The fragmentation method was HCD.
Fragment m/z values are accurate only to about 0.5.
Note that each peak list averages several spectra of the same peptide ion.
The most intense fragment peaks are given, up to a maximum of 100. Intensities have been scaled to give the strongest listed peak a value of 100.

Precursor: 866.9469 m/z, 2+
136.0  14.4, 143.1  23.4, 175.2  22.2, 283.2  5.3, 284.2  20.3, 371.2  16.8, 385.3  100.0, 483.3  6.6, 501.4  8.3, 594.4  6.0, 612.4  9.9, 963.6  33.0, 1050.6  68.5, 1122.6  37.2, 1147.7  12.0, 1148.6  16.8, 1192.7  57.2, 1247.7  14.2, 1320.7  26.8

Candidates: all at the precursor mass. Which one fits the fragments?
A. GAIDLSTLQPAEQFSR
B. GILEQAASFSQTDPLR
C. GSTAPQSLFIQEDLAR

Select B (GILEQAASFSQTDPLR). The b and y ions that match come to 1 for A, 8 for B and 1 for C.

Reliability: 99%
Fragment matches: 143.1 a2 | 175.2 y1 | 284.2 b3 | 385.3 y3 | 483.3 y4-NH3 | 594.4 b6-H2O | 612.4 b6 | 963.6 y8 | 1050.6 y9 | 1192.7 y11 | 1320.7 y12